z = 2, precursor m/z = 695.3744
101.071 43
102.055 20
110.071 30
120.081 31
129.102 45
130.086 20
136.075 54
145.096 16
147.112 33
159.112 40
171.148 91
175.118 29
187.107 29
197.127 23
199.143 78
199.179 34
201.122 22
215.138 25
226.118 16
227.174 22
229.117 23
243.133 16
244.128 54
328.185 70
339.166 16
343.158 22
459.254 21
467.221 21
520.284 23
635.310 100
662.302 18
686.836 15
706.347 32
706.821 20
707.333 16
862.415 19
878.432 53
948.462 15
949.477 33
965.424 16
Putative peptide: VVEIAPATHLDPQ
Reliability: 75%
Alternatives: -
Assigned peaks: 244.13 y2+, 878.43 y8+, 949.48 y9+, 199.14 b2+, 328.19 b3+, 226.12 y2-H2O+, 171.15 a2+, 467.22 int(THLD), 520.28 int(PATHL), 635.31 int(PATHLD), 101.07 Q immonium, 102.06 E immonium, 110.07 H immonium

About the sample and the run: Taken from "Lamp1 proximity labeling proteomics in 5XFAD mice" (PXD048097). The biological source of the sample is Mus musculus. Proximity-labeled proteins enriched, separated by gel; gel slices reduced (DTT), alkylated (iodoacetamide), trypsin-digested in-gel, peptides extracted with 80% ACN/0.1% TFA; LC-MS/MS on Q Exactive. Sample conditions: treatment: proximity labeling with Lamp1 bait. Proteolysis: trypsin. Instrument used: Q Exactive. Fragmentation used: HCD.